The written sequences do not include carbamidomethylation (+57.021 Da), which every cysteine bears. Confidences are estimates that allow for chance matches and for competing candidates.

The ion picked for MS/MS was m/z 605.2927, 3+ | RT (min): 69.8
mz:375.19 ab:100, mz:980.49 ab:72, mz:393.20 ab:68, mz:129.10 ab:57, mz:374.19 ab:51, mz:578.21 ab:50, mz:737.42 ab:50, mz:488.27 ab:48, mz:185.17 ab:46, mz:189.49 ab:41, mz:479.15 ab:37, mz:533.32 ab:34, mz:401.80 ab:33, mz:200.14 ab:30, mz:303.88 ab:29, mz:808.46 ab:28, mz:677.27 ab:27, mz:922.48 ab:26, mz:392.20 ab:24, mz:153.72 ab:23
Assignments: 533.32 (y5), 737.42 (y7 +GF), 808.46 (y8 +A), 479.15 (b4), 578.21 (b5 +V), 677.27 (b6 +V), 129.10 (y1-H2O)
Assignment: M(ox)ESDVVNTNAGFTATLK
Confidence in the match: 90%
Theoretical neutral mass: 1812.8564 Da
Share of listed intensity explained: 32%
Cleavages seen: 6 of 16
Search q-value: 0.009
Protein: Sucrase-isomaltase, intestinal (Mgam, A0A571BF69)
Neutral mass: 1812.856 Da
Order taken from the database: M1-D4, N7-N9, G11-F12, T13-K17

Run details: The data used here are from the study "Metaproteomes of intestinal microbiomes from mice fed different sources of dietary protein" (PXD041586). Sample conditions: strain: C57BL/6J; material: feces; treatment: 20% casein protein diet. Enzymatic digestion was performed using trypsin. Acquired on Q Exactive HF with HCD.